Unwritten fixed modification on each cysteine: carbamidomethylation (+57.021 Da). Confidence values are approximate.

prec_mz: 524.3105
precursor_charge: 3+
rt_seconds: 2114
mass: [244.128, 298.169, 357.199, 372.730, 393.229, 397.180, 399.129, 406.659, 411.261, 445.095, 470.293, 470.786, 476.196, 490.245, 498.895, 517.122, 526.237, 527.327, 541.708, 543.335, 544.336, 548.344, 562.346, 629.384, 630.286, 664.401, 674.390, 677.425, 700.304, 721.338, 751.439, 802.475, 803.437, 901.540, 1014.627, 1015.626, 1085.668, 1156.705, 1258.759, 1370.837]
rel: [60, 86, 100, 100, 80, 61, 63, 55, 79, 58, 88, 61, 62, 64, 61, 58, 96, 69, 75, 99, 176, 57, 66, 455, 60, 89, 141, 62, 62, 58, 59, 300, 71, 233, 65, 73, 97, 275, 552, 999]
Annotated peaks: y12 at 1370.84; y11^2+ at 629.38; y6 at 802.48; y10 at 1156.71; y7 at 901.54; y5 at 674.39; y9^2+ at 543.34; y9 at 1085.67; internal LVKE at 470.29; y6-17^2+ at 393.23; y8 isotope at 1015.63; y4-18 at 527.33; y8 at 1014.63; internal TAA at 244.13; b8-18 at 751.44
First choice: AEITAALVKELREK, 99%
PTMs: none | Formula: C69H123N19O22 | Precursor error: +0.4 ppm | Protein: Elongation factor Ts (tsf, B8GWS2) | Protein positions: 2-15 | Taxon: Caulobacter vibrioides

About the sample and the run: Biological source: Caulobacter vibrioides NA1000. Experimental condition: strain: NA1000; material: whole cells. Proteolytic enzyme: trypsin. Analysis was carried out on timsTOF Pro.